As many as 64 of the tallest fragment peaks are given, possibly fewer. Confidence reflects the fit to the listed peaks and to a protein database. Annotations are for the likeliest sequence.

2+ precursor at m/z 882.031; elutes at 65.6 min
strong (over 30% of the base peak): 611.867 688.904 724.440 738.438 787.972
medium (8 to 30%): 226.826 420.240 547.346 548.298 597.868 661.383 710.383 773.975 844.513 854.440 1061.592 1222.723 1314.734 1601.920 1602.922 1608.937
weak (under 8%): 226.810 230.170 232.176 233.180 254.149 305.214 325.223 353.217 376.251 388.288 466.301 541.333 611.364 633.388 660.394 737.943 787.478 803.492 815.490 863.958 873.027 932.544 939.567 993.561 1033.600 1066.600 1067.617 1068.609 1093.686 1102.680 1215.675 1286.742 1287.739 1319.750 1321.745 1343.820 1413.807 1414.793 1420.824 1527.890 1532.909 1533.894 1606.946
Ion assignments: y6 at 541.33; y8 at 1102.68; y10 at 1343.82; b1 at 420.24; b2 at 548.30; b3 at 661.38; b4 at 1093.69; b5 at 1222.72; b5^2 at 611.87; b6^2 at 660.39; b7^2 at 688.90; b8^2 at 738.44; b9^2 at 787.97; b10^2 at 844.51; a3 at 633.39; precursor-18^2 at 873.03; int PGV at 254.15; int PGVV at 353.22; int PGVVI at 466.30; int QLK(+304.21)E at 803.49; intact tag at 305.21
Sequence: (+304.21)-DQLK(+304.21)EPGVVIG - 99%
Bonds covered: 10 of 10 | Source protein: AMP-ligase (Bd3151, Q6MIK4) | Position in protein: 795-805 | Protein's organism: Bdellovibrio bacteriovorus | Observed mass: 1762.047 Da | Stretches of unproven order: none

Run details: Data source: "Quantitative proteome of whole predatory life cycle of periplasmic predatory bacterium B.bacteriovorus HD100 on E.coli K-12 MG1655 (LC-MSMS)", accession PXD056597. This sample is of Bdellovibrio bacteriovorus HD100 origin. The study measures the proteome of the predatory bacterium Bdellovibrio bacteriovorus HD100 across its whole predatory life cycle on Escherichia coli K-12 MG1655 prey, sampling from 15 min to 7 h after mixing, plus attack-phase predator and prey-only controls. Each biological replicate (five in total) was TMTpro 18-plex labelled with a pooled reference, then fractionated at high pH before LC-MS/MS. Conditions of this sample: strain: HD100 and K-12 MG1655; material: cell pellet; genotype: wild type; medium: Ca/HEPES buffer. Digested with trypsin. The spectra were recorded on Orbitrap Fusion Lumos.